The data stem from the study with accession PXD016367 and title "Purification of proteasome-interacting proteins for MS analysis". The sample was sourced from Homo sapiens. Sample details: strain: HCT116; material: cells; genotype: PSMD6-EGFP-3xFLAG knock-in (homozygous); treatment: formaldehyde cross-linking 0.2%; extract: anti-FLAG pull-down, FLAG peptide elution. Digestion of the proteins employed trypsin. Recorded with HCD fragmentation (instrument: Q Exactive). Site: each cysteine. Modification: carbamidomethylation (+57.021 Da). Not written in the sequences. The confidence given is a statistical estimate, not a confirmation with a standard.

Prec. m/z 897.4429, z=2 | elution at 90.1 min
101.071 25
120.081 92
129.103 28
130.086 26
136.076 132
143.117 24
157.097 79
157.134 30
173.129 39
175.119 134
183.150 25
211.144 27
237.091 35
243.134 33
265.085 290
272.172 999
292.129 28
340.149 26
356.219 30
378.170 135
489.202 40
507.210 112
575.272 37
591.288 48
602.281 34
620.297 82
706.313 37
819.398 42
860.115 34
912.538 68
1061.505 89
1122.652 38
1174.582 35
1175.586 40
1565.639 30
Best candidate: TM[Dioxidation]LELINQLDGFDPR (0.85)
Mods: dioxidation on M2
Theoretical neutral mass: 1792.8665 Da
Protein match: 26S proteasome regulatory subunit 7 (PSMC2, P35998)
Location: 298-312
Measured neutral mass: 1792.871 Da
Ion assignments: 272.172: y2, 265.085: b2, 378.170: b3, 175.119: y1, 507.210: b4, 120.081: immonium F, 1061.505: y9, 620.297: b5, 591.288: y5, 819.398: y7, 1175.586: y10 iso1, 489.202: b4-H2O, 706.313: y6, 1174.582: y10, 237.091: a2, 602.281: b5-H2O, 243.134: int LE, 356.219: int LEL, 101.071: immonium Q